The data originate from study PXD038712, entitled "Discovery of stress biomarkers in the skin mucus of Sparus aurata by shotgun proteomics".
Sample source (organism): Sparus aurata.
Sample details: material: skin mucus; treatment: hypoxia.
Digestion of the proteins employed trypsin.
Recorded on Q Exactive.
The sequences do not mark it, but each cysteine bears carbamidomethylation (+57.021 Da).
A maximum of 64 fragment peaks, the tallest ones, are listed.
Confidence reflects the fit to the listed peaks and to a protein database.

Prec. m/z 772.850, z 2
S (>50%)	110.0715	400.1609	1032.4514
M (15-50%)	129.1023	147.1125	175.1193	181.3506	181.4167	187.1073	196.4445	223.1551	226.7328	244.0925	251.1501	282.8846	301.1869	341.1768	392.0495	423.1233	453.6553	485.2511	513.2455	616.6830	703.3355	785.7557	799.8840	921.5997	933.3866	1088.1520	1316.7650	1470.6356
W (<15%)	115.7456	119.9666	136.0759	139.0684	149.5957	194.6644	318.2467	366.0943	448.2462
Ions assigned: imm. H 110.0715 | y1-H2O+ 129.1023 | y1+ 147.1125 | y2-NH3+ 187.1073 | int HI-CO 223.1551 | int HI 251.1501 | y3+ 301.1869 | b3+ 400.1609 | a4+ 485.2511 | b4+ 513.2455 | y7+ 703.3355 | y9+ 933.3866 | y10+ 1032.4514
Candidate: FDHIVDDSSNNPGK
Conf.: 90%
Molecular formula: C65H97N19O25
Bond coverage: 6 of 13
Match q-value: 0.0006
Source protein: Hexokinase-2 (hk2, A0A671Y8X4)
Position in protein: 727-740
Protein's organism: Sparus aurata
Neutral mass: 1543.685 Da
Order taken from the database: F1-H3, S8-N11, P12-G13